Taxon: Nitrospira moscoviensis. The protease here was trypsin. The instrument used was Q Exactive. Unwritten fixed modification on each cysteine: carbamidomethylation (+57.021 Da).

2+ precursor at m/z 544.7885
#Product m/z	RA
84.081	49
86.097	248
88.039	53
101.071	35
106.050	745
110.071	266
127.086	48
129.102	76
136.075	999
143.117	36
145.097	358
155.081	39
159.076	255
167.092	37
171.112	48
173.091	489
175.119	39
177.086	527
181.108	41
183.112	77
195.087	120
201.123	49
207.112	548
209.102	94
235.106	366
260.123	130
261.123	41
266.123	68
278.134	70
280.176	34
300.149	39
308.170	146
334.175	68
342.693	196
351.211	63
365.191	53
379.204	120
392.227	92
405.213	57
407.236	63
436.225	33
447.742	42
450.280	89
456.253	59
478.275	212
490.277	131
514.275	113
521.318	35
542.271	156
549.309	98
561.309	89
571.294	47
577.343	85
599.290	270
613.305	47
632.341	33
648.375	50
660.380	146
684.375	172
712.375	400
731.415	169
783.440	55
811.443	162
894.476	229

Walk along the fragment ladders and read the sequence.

Precursor neutral mass is 1087.562 Da (m/z 544.7885, charge state 2+).

In the y series, reading runs from the C-terminus and begins at water plus a proton (19.018):
y1 106.050: +87.032 = S
y2 177.086: +71.036 = A
y3 278.134: +101.048 = T
From: last y ion; to: whole peptide (MH+); difference: 810.44 = an unassigned stretch

The b series goes from the N-terminus, and its starting value is a proton (1.007):
b2 235.106: +234.099 = perhaps A + Y, or F + S, or H + P (order unknown)
b3 334.175: +99.069 = V
b4 405.213: +71.038 = A
b5 542.271: +137.058 = H
b6 599.290: +57.019 = G
b7 712.375: +113.085 = L/I
b8 811.443: +99.068 = V
Last b ion to MH+ minus water: 259.12 = perhaps C(+57.02) + V, or K + M, or M + Q (order unknown)

Putting the steps together: (234.099 Da)VAHGLVTAS. This is not a full sequence. L is written for L/I.

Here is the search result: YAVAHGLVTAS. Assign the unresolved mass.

YA accounts for the 234.099 gap (calc. 234.100).
Whole peptide: calculated 1087.566 Da, measured 1087.562.

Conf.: 99%
Peak annotations:
86.097,immonium L/I
88.039,y1-H2O
106.050,y1
110.071,immonium H
136.075,immonium Y
143.117,int. AV-CO
145.097,int. TA-CO
155.081,int. TA-H2O
159.076,y2-H2O
167.092,int. HG-CO
171.112,int. AV
173.091,int. TA
177.086,y2
181.108,int. AH-CO
183.112,int. VT-H2O
195.087,int. HG
201.123,int. VT
207.112,a2
209.102,int. AH
235.106,b2
260.123,y3-H2O
266.123,int. AHG
278.134,y3
300.149,b6 2+
308.170,int. VAH
334.175,b3
365.191,int. VAHG
405.213,b4
407.236,int. HGLV
447.742,b9-H2O 2+
514.275,a5
542.271,b5
571.294,a6
599.290,b6
684.375,a7
712.375,b7
811.443,b8
894.476,b9-H2O